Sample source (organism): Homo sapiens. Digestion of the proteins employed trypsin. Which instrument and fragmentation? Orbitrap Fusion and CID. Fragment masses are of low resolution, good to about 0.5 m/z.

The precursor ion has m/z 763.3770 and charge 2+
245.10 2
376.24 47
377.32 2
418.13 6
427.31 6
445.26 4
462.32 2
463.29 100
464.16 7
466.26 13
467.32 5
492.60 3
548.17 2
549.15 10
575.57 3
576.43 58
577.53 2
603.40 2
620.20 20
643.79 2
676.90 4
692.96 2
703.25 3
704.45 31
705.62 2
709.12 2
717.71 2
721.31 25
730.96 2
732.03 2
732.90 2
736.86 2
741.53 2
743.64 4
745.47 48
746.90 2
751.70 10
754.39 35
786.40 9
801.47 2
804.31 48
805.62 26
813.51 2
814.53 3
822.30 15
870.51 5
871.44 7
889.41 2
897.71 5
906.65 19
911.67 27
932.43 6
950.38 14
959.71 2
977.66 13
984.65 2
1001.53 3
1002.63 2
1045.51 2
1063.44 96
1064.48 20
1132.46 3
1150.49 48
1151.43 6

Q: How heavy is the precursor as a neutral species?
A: From (m/z − 1.00728) × 2 we get 1524.739 Da.

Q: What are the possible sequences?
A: [Acetyl]-MDEMATTQISK[TMT6plex]
Certainty: 99%
Not ruled out: nothing close

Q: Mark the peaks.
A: 463.29 -> y2 | 1063.44 -> b9 | 576.43 -> y3 | 1150.49 -> b10 | 804.31 -> b7-H2O | 376.24 -> y1 | 754.39 -> p-H2O 2+ | 704.45 -> y4 | 805.62 -> y5 | 721.31 -> b6 | 1064.48 -> b9 13C | 620.20 -> b5 | 906.65 -> y6 | 822.30 -> b7 | 950.38 -> b8 | 977.66 -> y7 | 549.15 -> b4 | 464.16 -> y2 13C | 1151.43 -> b10 13C | 932.43 -> b8-H2O | 418.13 -> b3 | 676.90 -> y10 2+ | 445.26 -> y2-H2O | 1132.46 -> b10-H2O | 703.25 -> b6-H2O | 577.53 -> y3 13C | 377.32 -> y1 13C | 705.62 -> y4 13C

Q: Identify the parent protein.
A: Plastin-3 (PLS3, P13797), residues 1 to 11.

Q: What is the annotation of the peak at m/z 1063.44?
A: The identity of the m/z 1063.44 peak is b9: the first 9 residues (MDEMATTQI), charge 1+.